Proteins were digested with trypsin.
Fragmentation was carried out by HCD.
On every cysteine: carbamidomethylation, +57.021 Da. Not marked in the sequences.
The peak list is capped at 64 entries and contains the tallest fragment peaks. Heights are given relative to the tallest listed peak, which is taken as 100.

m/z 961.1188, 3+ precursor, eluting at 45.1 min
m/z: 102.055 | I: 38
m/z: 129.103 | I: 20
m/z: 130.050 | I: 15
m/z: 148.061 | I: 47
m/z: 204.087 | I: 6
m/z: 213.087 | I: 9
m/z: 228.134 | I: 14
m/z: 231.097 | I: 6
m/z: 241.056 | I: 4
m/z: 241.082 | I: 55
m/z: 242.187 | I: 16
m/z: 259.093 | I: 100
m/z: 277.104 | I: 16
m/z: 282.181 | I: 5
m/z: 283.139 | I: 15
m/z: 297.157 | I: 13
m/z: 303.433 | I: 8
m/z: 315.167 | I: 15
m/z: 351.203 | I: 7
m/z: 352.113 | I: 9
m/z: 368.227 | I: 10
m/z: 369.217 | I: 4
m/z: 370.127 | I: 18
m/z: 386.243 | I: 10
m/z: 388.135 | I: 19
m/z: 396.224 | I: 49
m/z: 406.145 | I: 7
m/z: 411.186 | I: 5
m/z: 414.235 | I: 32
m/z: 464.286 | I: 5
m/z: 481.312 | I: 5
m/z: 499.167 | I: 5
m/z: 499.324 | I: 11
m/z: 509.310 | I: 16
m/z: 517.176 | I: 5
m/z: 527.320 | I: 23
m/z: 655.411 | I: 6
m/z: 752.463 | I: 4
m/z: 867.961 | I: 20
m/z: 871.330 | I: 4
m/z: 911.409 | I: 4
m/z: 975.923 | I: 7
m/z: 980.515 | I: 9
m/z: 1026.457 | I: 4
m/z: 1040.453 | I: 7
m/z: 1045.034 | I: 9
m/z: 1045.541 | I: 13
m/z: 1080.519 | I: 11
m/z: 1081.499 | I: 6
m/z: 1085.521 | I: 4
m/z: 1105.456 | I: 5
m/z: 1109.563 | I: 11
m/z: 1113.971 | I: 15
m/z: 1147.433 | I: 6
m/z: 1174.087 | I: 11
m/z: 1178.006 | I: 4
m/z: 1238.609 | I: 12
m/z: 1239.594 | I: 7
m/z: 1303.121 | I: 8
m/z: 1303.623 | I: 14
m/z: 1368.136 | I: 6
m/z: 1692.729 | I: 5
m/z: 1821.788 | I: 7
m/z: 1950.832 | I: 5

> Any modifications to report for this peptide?
No, none.

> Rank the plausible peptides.
GGLSVIKPPTDEQQQRPQEEEEEEE (prob. 0.99)

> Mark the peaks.
immonium E (102.06), y1-18 (130.05), y1 (148.06), b3 (228.13), internal IK (242.19), y2-18 (259.09), y2 (277.10), b4-18 (297.16), b4 (315.17), b8-17^2 (368.23), a5 (386.24), y3-18 (388.14), b5-18 (396.22), y3 (406.15), internal PPTD (411.19), b5 (414.24), a6 (499.32), b6-18 (509.31), y4-18 (517.18), b6 (527.32), b7 (655.41), b8 (752.46), b16^2 (867.96), b18^2 (980.52), b19^2 (1045.03), b19^2 M+1 (1045.54), y18-17^2 (1105.46), b20^2 (1109.56), y18^2 (1113.97), y9 (1147.43), b21^2 (1174.09), y19^2 (1178.01), b22^2 (1238.61), b23^2 (1303.12), b23^2 M+1 (1303.62)